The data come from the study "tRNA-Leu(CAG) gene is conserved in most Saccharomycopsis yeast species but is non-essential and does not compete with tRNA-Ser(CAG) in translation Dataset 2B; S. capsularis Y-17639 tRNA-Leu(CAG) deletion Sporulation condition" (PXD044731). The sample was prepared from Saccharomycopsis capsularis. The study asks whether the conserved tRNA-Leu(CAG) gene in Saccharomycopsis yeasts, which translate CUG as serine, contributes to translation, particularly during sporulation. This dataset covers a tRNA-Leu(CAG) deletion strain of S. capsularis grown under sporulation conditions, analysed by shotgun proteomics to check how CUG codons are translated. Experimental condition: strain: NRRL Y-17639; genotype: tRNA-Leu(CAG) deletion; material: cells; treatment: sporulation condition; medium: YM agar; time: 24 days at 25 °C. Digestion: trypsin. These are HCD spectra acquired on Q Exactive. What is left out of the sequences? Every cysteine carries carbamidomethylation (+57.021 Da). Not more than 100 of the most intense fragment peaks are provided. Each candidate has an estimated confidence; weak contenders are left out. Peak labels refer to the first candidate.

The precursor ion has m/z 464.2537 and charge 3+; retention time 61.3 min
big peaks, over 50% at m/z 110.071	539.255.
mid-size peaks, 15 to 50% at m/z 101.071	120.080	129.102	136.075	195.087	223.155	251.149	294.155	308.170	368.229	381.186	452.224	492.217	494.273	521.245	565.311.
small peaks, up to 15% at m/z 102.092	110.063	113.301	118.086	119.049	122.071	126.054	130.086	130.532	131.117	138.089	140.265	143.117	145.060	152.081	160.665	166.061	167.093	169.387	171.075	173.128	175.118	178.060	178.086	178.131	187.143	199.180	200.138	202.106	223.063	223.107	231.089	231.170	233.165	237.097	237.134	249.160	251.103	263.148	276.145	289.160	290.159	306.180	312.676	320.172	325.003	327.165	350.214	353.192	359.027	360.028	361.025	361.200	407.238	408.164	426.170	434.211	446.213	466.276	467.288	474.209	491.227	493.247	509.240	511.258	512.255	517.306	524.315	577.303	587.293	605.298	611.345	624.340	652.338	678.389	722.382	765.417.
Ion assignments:
118.086	y1 +V
231.170	y2 +I
368.229	y3 +H
524.315	y5 +GV
611.345	y6 +S
306.180	y6++
195.087	b2 +GH
308.170	b3 +L
539.255	b6 +SSG
652.338	b7 +L
434.211	b9++ +QS
512.255	b11++ +GV
722.382	y7-NH3
361.200	y7-H2O++
290.159	b3-H2O
521.245	b6-H2O
167.093	a2
511.258	a6
624.340	a7
294.155	int GVH
381.186	int SGVH
407.238	int GVHI
101.071	imm Q
110.071	imm H
Leading candidate: GHLSSGLQSGVHIV (99%)
Modified residues: none
Formula: C60H99N19O19
Theoretical neutral mass: 1389.7365 Da
From protein: Succinate--CoA ligase [ADP-forming] subunit beta, mitochondrial (DASC09_016000, A0AAV5QIG4)
Location: 81-94
Measured neutral mass: 1389.739 Da
Specificity: one end was not made by the enzyme